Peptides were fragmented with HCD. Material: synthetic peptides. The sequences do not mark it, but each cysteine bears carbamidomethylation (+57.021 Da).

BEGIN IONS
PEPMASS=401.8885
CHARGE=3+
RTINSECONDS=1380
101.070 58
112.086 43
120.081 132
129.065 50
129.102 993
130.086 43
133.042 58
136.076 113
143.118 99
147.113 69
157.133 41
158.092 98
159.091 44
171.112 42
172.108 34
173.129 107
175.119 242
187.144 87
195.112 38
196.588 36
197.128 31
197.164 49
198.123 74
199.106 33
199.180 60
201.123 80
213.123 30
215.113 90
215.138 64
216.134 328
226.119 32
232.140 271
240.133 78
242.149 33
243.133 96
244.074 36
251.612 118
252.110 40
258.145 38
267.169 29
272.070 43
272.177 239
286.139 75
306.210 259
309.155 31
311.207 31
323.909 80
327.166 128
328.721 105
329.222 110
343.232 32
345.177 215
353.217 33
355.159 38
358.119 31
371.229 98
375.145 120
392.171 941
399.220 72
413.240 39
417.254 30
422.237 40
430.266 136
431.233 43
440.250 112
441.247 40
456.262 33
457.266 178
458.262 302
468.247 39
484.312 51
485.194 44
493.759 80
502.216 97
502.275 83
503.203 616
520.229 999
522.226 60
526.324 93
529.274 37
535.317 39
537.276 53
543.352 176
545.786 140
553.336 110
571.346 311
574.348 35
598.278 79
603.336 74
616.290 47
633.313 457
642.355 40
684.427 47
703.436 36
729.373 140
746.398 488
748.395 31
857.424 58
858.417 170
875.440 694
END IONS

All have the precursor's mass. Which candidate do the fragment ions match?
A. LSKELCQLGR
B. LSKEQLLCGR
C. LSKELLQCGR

C = LSKELLQCGR. The number of matched b and y ions is 11 for A, 11 for B and 15 for C.

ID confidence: almost certain
Peak identities: Q immonium 101.070, R-NH3 immonium 112.086, C(cam) immonium 133.042, y1-NH3 158.092, a2 173.129, y1 175.119, y3++ 196.588, int. SK-H2O 198.123, b2 201.123, y2-NH3 215.113, int. EL-CO 215.138, int. SK 216.134, y2 232.140, int. KE-H2O 240.133, int. LQ 242.149, int. EL 243.133, int. KE 258.145, b3-H2O 311.207, int. SKE-H2O 327.166, b3 329.222, int. SKE 345.177, int. KEL-H2O 353.217, int. KEL 371.229, y3-NH3 375.145, y3 392.171, a4 430.266, b4-H2O 440.250, b4 458.262, int. KELL 484.312, y8-NH3++ 493.759, y4-H2O 502.216, y8++ 502.275, y4-NH3 503.203, y4 520.229, y9-NH3++ 537.276, a5 543.352, y9++ 545.786, b5-H2O 553.336, b5 571.346, y5-NH3 616.290, y5 633.313, b6 684.427, y6-NH3 729.373, y6 746.398, y7-H2O 857.424, y7-NH3 858.417, y7 875.440